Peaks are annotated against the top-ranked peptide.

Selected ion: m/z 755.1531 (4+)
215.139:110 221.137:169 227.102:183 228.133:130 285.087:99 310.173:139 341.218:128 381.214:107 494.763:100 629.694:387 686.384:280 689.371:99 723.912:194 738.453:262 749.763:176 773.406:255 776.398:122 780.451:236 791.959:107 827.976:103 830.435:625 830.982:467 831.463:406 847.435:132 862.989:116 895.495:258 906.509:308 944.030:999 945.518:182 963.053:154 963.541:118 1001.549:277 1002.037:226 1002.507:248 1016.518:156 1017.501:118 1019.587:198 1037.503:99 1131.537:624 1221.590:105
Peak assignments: b2 215.139, internal PE 227.102, y2 310.173, y3 381.214, y16+++ 629.694, b6 686.384, y12++ 723.912, b7 773.406, y13++ 780.451, b8 830.435, y14++ 830.982, y15++ 895.495, y16++ 944.030, y17++ 1001.549, b9 1016.518, b10 1131.537
Proposed sequence: TLRDSLSGWDPETLALLLREELQAYK
Match confidence: 90%
Runners-up: n/a
Formula: C135H217N35O43 | Mass error: -1.2 ppm | Explained intensity: 58% | Protein match: Separin (ESPL1, Q14674) | Location: 568-593 | Taxon: Homo sapiens | Neutral mass: 3016.583 Da

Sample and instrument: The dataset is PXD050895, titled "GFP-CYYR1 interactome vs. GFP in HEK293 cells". Taxon: Homo sapiens. Sample details: strain: HEK293; material: cell lysate; extract: GFP-Trap affinity pull-down. The protein sample was treated with trypsin for digestion. The instrument in this experiment was Q Exactive HF-X; ions were fragmented by HCD.